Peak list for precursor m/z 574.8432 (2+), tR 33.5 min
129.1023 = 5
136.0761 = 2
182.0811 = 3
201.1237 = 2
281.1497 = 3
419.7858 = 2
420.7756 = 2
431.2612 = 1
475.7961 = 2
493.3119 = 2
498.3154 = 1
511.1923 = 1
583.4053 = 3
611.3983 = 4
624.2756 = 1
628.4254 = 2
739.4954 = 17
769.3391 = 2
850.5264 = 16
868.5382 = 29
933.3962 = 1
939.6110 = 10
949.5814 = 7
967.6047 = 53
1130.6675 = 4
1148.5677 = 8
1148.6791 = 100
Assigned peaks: {"182.0811": "y1 +Y", "281.1497": "y2 +V", "498.3154": "b4", "611.3983": "b5 +I", "739.4954": "b6 +K", "868.5382": "b7 +E", "967.6047": "b8 +V", "850.5264": "b7-H2O", "475.7961": "b8-NH3(2+)", "583.4053": "a5", "939.6110": "a8", "1148.6791": "precursor", "136.0761": "Imm-Y"}
Match: RKVNIKEVY [high, 99%]
Chemical formula: C52H89N15O14 | Monoisotopic mass: 1147.6713 Da | Error: +0.4 ppm | Share of listed intensity explained: 85% | Backbone bonds with an ion: 5 of 8 | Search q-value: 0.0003 | Precursor neutral mass: 1147.672 Da

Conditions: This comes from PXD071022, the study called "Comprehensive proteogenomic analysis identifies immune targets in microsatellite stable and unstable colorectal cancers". The specimen is from Homo sapiens. Conditions of this sample: material: primary tumor tissue (colon); clinical group: colorectal adenocarcinoma; extract: HLA class I peptides (W6/32 immunoprecipitation). Prep note: protease digestion skipped. Measurements were performed with Orbitrap Ascend as the instrument.